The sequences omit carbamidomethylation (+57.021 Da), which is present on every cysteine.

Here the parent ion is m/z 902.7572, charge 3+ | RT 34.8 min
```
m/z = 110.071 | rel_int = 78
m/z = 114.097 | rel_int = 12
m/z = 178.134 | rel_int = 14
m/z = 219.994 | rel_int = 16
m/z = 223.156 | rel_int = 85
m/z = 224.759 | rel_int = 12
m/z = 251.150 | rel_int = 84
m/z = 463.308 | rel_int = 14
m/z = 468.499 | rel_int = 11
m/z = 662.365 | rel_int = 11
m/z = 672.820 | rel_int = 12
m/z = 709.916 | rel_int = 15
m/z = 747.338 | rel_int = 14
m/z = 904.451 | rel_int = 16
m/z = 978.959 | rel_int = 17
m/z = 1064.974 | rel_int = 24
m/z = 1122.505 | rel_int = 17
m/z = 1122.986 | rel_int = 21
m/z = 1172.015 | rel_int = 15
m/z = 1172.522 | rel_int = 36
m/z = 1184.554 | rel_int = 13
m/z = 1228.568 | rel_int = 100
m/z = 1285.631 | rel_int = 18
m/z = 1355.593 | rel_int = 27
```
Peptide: HILVDGDTLSYHGNSGEVGCYVASR [90%]
Modified residues: only the fixed ones
Molecular formula: C115H176N34O40S
Theoretical neutral mass: 2705.2504 Da
Explained intensity: 75%
Cleavages seen: 7 of 24
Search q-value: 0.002
Species: Homo sapiens
Precursor neutral mass: 2705.250 Da
Peak identities:
  1228.568 y23^2
  223.156 a2
  251.150 b2
  110.071 H immonium
  1172.522 y22^2 isotope
  1355.593 y13
  1064.974 y20^2
  978.959 y18^2
  1122.505 y21^2
  1172.015 y22^2
  463.308 b4
  1184.554 y11

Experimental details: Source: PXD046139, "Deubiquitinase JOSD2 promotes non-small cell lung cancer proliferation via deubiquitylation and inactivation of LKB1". Species sampled: Homo sapiens. The study asks how the deubiquitinase JOSD2 promotes non-small cell lung cancer growth, and it identifies LKB1 as a substrate whose kinase activity JOSD2 suppresses. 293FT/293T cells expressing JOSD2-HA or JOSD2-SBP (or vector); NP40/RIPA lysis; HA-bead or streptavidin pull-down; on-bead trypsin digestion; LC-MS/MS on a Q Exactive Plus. Digestion enzyme: trypsin. Instrument used: Q Exactive Plus. Fragmentation used: HCD.